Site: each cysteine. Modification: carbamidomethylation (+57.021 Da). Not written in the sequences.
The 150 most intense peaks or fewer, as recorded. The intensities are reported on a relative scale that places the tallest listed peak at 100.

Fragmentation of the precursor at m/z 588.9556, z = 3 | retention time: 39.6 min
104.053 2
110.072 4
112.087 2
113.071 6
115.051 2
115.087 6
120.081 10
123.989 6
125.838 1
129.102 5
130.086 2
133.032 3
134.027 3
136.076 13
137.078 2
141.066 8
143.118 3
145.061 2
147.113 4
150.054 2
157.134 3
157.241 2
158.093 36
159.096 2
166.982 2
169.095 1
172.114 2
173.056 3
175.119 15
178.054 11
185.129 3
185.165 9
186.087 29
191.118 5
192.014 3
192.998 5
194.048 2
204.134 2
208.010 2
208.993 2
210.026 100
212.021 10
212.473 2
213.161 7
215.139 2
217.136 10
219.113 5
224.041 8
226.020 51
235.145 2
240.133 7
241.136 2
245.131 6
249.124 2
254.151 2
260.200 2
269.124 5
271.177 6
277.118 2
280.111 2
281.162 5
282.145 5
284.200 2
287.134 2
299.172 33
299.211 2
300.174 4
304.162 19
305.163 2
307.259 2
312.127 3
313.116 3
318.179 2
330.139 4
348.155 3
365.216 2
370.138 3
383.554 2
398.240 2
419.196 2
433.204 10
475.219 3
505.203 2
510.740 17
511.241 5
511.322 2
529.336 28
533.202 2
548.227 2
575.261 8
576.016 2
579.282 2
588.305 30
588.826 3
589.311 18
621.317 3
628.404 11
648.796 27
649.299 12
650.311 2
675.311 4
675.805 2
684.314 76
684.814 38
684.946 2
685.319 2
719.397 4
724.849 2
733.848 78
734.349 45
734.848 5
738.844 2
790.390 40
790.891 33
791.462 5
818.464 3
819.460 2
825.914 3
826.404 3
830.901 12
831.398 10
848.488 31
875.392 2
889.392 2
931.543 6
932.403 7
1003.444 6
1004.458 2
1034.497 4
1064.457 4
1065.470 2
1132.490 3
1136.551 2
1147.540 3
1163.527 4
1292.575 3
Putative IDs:
1. NALVAFEAGTSRDEER (confidence 0.99)
Modified residues: none; Molecular formula: C73H117N23O28; Calculated monoisotopic mass: 1763.8438 Da; Matched intensity: 53%; Bond coverage: 12 of 15; Neutral mass: 1763.845 Da; Order not shown by the fragments: G9-R12
Matched peaks: y1 +R 175.12, y2 +E 304.16, y3 +E 433.20, y4 +D 548.23, y8²⁺ 475.22, y9²⁺ +A 510.74, y10²⁺ +E 575.26, y11²⁺ +F 648.80, y12²⁺ +A 684.31, y13²⁺ +V 733.85, y14²⁺ +L 790.39, y15²⁺ +A 825.91, b2 +NA 186.09, b3 +L 299.17, b4 +V 398.24, y2-NH3 287.13, y7-NH3 875.39, y8-NH3 932.40, y9-NH3 1003.44, y10-NH3 1132.49, y12-H2O²⁺ 675.31, y13-H2O²⁺ 724.85, b3-H2O 281.16, b3-NH3 282.15, a2 158.09, a3 271.18, internal AL-CO 157.13, internal AL 185.13, internal LV-CO 185.17, internal AF-CO 191.12, internal LV 213.16, internal AF 219.11, internal FE-CO 249.12, internal FE 277.12, internal VAF 318.18, internal AFE 348.16, internal AFEA 419.20, imm. R-NH3 112.09, imm. F 120.08, a2 M+1 159.10, b3 M+1 300.17, y2 M+1 305.16, y9²⁺ M+1 511.24, y11²⁺ M+1 649.30, y12²⁺ M+1 684.81, y12²⁺ M+2 685.32, y13²⁺ M+1 734.35, y13²⁺ M+2 734.85, y14²⁺ M+1 790.89

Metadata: The sample was digested using trypsin. Note that the data were acquired on Q Exactive with HCD fragmentation.